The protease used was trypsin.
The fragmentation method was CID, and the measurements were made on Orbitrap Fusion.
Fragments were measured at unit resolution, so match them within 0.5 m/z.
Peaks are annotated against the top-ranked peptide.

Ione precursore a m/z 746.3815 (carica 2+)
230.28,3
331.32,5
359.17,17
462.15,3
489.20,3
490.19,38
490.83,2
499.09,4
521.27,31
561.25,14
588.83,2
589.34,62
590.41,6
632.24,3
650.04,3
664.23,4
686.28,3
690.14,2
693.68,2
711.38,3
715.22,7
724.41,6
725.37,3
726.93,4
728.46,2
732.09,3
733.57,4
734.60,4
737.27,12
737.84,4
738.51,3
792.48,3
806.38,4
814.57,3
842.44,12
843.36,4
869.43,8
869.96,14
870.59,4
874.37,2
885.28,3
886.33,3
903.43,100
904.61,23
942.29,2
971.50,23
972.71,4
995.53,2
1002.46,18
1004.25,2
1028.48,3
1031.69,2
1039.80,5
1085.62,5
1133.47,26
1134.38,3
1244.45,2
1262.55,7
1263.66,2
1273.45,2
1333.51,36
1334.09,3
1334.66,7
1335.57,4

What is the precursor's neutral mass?
1490.748 Da, obtained as 2 × (m/z − 1.00728).

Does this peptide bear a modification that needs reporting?
Yes. The peptide carries the following: a TMT 6/10/11-plex tag on the N-terminus.

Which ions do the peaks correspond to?
y5 521.27
y8 +GVE 806.38
y9 +P 903.43
y10 +V 1002.46
y11 +M 1133.47
b1 +(+229.16)-E 359.17
b2 +M 490.19
b3 +V 589.34
b4 +P 686.28
b6 +GV 842.44
b7 +E 971.50
b8 +G 1028.48
b9 +G 1085.62
y6-H2O 632.24
y9-NH3 886.33
a1 331.32
a2 462.15
a3 561.25
precursor-H2O++ 737.27
b3 isotope 590.41
b6 isotope 843.36
y9 isotope 904.61
y11 isotope 1134.38

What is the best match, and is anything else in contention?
{"(+229.16)-EMVPGVEGGMTR": "99%"}

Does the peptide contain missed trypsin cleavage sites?
No site was missed.

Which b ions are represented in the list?
b1, b2, b3, b4, b6, b7, b8 and b9.